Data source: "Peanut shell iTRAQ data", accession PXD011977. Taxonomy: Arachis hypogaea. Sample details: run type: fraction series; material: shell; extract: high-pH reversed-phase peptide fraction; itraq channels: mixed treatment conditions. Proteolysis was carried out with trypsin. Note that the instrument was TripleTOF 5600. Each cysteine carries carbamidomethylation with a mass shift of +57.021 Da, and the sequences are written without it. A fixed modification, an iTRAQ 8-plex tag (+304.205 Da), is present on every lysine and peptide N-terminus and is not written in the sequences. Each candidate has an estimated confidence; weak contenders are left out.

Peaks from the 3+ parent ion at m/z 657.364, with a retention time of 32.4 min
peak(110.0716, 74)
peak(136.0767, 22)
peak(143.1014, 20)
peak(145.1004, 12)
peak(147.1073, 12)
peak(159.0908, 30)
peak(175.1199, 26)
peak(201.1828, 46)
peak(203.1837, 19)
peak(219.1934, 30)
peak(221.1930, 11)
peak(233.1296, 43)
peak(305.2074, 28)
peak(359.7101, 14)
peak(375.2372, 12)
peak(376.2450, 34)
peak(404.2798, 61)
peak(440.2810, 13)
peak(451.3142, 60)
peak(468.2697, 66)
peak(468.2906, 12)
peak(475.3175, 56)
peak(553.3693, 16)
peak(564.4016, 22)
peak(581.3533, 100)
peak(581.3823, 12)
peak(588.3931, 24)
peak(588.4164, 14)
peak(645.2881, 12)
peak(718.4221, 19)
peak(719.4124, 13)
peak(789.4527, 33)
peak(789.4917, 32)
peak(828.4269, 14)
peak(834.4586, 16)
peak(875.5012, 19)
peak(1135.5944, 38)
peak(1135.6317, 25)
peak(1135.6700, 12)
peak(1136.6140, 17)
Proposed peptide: VALSNPYGNWIK, probability 99%
Theoretical neutral mass: 1969.1247 Da
Matched intensity: 29%
Backbone bonds with an ion: 6 of 11
Measured neutral mass: 1969.070 Da
Peak annotations: imm. Y at 136.0767, imm. W at 159.0908, cleaved tag at 305.2074, b_1+ at 404.2798, y_1+ at 451.3142, b_2+ at 475.3175, y_2+ at 564.4016, b_3+ at 588.3931, b_5+ at 789.4917